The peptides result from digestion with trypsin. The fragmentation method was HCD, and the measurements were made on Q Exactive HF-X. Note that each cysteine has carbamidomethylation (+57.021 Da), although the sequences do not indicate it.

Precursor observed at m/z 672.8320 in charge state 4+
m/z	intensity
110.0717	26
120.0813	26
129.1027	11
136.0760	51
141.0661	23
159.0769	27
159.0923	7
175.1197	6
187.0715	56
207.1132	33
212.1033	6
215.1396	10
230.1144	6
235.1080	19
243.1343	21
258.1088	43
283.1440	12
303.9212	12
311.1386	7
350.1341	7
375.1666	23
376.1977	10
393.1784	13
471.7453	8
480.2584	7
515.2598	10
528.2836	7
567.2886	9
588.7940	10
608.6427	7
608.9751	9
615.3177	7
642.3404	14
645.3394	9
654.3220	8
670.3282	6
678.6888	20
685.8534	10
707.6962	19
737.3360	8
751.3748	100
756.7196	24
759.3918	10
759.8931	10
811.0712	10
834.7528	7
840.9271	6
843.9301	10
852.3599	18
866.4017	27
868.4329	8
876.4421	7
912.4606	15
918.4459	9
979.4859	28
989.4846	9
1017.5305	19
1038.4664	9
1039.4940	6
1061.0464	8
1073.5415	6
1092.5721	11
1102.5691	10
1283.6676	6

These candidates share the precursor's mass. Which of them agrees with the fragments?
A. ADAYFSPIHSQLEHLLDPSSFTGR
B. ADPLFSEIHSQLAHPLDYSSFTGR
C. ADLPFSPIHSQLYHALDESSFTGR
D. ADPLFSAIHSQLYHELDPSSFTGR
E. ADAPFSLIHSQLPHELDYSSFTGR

The peptide is ADAYFSPIHSQLEHLLDPSSFTGR (A). Ion matches (b and y): 21 for A, 6 for B, 6 for C, 10 for D and 8 for E.

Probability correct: 0.99
Annotated peaks:
immonium H 110.07
immonium F 120.08
immonium Y 136.08
a(2) 159.08
y(1) 175.12
b(2) 187.07
internal AY-CO 207.11
internal LE-CO 215.14
a(3) 230.11
internal AY 235.11
internal LE 243.13
b(3) 258.11
internal YF-CO 283.14
internal YF 311.14
internal DAY 350.13
internal SFTG 393.18
y(4) 480.26
y(5) 567.29
y(16)+++ 608.64
y(16)+++ 13C 608.98
y(11)++ 615.32
y(6) 654.32
y(18)+++ 678.69
y(19)+++ 707.70
y(7) 751.37
y(20)+++ 756.72
y(21)+++ 811.07
y(22)+++ 834.75
y(15)++ 843.93
y(8) 866.40
y(16)++ 912.46
y(9) 979.49
y(18)++ 1017.53
y(19)++ 1061.05
y(10) 1092.57